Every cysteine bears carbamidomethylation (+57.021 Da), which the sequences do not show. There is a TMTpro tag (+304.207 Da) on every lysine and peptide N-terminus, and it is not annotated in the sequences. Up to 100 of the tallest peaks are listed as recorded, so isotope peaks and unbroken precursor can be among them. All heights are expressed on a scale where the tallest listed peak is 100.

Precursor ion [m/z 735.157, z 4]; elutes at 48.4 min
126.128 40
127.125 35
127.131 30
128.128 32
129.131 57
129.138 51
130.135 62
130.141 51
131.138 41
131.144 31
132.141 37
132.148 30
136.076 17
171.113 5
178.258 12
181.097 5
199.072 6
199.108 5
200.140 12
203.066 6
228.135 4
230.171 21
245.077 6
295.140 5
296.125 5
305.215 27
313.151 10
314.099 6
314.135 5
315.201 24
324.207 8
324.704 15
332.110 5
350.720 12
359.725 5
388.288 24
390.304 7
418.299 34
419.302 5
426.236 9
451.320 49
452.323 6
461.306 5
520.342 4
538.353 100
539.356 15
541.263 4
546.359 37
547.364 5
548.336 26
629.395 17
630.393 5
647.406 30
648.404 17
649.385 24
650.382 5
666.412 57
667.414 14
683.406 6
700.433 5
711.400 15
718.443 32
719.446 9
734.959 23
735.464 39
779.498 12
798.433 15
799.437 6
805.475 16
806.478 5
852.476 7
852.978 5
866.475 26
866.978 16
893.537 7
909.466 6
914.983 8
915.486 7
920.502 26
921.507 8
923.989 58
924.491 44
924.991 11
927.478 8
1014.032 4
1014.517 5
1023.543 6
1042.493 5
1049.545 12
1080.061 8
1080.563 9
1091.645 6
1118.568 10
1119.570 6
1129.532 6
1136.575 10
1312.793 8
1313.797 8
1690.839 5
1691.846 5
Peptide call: LQTASDESYKDPTNIQSK - very high
Chemical formula: C109[13C]21H212N26[15N]6O43 | Calculated mass: 2936.5913 Da | Explained intensity: 85% | Protein: Spectrin alpha chain, non-erythrocytic 1 (Sptan1, P16546) | Residues: 1571-1588 | Species: Mus musculus | Observed mass: 2936.599 Da
Fragment annotation: 538.353: y2, 130.135: tag reporter, 923.989: b11^2, 666.412: y3, 129.131: tag reporter, 130.141: tag reporter, 129.138: tag reporter, 451.320: y1, 924.491: b11^2 13C, 131.138: tag reporter, 126.128: tag reporter, 546.359: b2, 132.141: tag reporter, 127.125: tag reporter, 418.299: b1, 128.128: tag reporter, 718.443: b4, 131.144: tag reporter, 647.406: b3, 132.148: tag reporter, 127.131: tag reporter, 305.215: whole tag, 920.502: b6, 866.475: b10^2, 548.336: internal KD, 649.385: y3-NH3, 136.076: Y immonium, 629.395: b3-H2O, 648.404: y3-H2O, 866.978: b10^2 13C, 805.475: b5, 711.400: internal YKD, 798.433: internal SYKD, 324.704: y3-H2O^2, 539.356: y2 13C, 667.414: y3 13C, 779.498: y4, 200.140: internal NI-CO, 1049.545: b7, 924.991: b11^2 13C2, 313.151: internal PTN, 1136.575: b8, 1118.568: b8-H2O, 1080.563: b14^2 13C, 426.236: internal PTNI, 719.446: b4 13C, 914.983: b11-H2O^2, 1080.061: b14^2, 921.507: b6 13C, 390.304: a1, 915.486: b11-H2O^2 13C, 893.537: y5, 452.323: y1 13C, 245.077: internal DE, 799.437: internal SYKD 13C, 1119.570: b8-H2O 13C, 203.066: internal SD, 683.406: internal SYK, 1091.645: y7, 314.099: internal SDE-H2O, 547.364: b2 13C, 700.433: b4-H2O, 295.140: internal PTN-H2O, 296.125: internal DPT-H2O, 181.097: internal PT-H2O, 314.135: internal DPT, 806.478: b5 13C, 199.108: internal PT, 171.113: internal PT-CO, 332.110: internal SDE, 630.393: b3-H2O 13C, 419.302: b1 13C, 1014.517: b13-NH3^2, 228.135: internal NI, 520.342: y2-H2O, 1014.032: b13-H2O^2

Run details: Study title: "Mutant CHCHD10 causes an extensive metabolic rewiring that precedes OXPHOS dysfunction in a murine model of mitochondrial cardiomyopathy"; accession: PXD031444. Species: Mus musculus. The sample: material: heart. The peptides result from digestion with trypsin. MS/MS on Orbitrap Fusion Lumos, fragmentation by HCD.